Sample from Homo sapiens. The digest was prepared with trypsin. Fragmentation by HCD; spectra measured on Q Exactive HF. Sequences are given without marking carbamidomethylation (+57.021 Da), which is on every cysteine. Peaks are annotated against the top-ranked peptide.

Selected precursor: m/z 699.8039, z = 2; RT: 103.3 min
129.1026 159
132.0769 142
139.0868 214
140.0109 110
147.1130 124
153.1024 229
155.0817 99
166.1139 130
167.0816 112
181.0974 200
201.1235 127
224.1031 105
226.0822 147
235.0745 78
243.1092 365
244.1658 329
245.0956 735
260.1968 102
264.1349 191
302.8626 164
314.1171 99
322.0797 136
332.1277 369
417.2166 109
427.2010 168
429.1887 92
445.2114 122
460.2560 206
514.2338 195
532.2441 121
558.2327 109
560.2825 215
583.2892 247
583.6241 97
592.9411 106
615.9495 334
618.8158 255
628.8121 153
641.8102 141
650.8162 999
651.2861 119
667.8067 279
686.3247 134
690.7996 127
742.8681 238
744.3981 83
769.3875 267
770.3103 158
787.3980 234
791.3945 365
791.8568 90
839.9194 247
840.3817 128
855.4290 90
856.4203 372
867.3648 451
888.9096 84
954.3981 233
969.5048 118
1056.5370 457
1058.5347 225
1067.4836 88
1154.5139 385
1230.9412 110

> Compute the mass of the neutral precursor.
The calculation (m/z − 1.00728) × 2 returns 1397.593 Da.

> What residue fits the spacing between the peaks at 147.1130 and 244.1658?
They sit 97.0528 apart, and that matches proline (P) (residue mass 97.0528).

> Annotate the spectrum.
650.8162 is precursor-H3PO4++, 245.0956 is b2+, 1056.5370 is y10-H3PO4+, 867.3648 is y7+, 1154.5139 is y10+, 856.4203 is y8-H3PO4+, 332.1277 is b3+, 244.1658 is y2+, 667.8067 is precursor-CH4SO++, 769.3875 is y7-H3PO4+, 954.3981 is y8+, 460.2560 is y4-H3PO4+, 181.0974 is b2-CH4SO+, 514.2338 is b5-H2O+, 427.2010 is b4-H2O+, 129.1026 is y1-H2O+, 770.3103 is y6+, 690.7996 is precursor-H2O++, 201.1235 is internal SI, 147.1130 is y1+, 445.2114 is b4+, 532.2441 is b5+, 969.5048 is y9-H3PO4+, 417.2166 is a4+, 558.2327 is y4+, 314.1171 is b3-H2O+, 1067.4836 is y9+, 235.0745 is internal M[Oxidation]S

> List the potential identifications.
PM[Oxidation]SISPPDFS[Phospho]PK - 98%

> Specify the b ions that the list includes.
b2, b3, b4 and b5.

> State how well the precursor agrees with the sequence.
The mass error is -0.4 ppm, as the calculated m/z is 699.8042.

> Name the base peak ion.
mz=650.8162; ion=precursor-H3PO4++; description=the whole peptide after loss of phosphoric acid

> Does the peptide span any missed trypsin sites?
Missed sites: 0.